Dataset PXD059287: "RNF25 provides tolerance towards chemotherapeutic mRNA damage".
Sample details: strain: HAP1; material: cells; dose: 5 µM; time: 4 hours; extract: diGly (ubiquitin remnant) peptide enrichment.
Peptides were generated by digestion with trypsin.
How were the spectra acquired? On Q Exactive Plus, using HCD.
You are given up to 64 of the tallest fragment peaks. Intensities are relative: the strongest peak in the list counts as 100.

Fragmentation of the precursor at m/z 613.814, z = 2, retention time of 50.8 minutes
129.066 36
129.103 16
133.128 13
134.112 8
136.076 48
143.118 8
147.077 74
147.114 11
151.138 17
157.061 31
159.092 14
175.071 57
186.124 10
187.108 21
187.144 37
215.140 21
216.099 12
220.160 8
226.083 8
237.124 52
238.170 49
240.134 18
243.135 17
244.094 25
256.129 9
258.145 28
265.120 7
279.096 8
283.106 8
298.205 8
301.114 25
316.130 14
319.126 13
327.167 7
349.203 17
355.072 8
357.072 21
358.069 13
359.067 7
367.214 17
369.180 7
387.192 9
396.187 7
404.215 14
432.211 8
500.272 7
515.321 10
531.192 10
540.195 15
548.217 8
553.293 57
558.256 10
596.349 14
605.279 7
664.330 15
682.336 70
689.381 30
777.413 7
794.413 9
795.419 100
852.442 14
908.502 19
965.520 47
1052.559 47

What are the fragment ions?
ion	m/z
y1-H2O	133.128
y1-NH3	134.112
a2	147.077
y1	151.138
b2-H2O	157.061
immonium W	159.092
b2	175.071
int LE-CO	215.140
y2-H2O	220.160
y2	238.170
int SGL-H2O	240.134
int LE	243.135
b3-H2O	244.094
int SGL	258.145
b4-H2O	301.114
int EW	316.130
b4	319.126
y3-H2O	349.203
y3	367.214
a5	404.215
b5	432.211
y4	553.293
int LEWE	558.256
y5-H2O	664.330
y5	682.336
y6-H2O	777.413
y6	795.419
y7	908.502
y8	965.520
y9	1052.559

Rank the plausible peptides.
SSSGLLEWESK[Label:2H(4)] [99%]

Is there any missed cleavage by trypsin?
Zero.

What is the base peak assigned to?
m/z: 795.419 | Ion: y6 | Description: the last 6 residues (LEWESK), charge 1+

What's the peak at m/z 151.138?
At m/z 151.138 the ion is y1, which denotes the last residue (K), charge 1+.

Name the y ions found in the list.
y1, y2, y3, y4, y5, y6, y7, y8 and y9.